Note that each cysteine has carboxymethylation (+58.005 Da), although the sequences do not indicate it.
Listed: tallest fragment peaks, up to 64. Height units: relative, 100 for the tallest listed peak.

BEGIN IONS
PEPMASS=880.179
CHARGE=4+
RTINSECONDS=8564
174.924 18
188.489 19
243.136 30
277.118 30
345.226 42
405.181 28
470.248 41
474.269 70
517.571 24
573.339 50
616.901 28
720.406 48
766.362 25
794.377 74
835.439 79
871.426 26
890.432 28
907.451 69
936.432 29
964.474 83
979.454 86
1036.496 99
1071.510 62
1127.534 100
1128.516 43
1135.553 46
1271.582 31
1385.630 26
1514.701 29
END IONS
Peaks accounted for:
y9+ 1127.53
y17++ 979.45
y8+ 964.47
y7+ 835.44
b6+ 794.38
y4+ 474.27
b7+ 907.45
y19++ 1071.51
y5+ 573.34
y6+ 720.41
b9+ 1135.55
y3+ 345.23
int PMLQ 470.25
y11+ 1271.58
int EF 277.12
b2+ 243.14
y13+ 1514.70
int FEQ 405.18
b7-NH3+ 890.43
ID: IEFEQFLPMLQAISNNKDQGSYEDFVEGLR (prob. 0.99)
Bonds covered: 15 of 29 | Stretches of unproven order: I1-E2, F3-F6, P8-M9, L10-Q11, A12-I13, S14-K17, D18-Q19, G20-S21, G28-R30

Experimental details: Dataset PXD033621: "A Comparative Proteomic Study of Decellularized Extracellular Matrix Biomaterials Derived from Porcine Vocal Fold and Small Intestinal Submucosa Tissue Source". Source organism: Sus scrofa. Recorded for this sample: material: vocal fold; treatment: decellularized. The proteins were cleaved with trypsin. Mass spectrometer used: Orbitrap Fusion.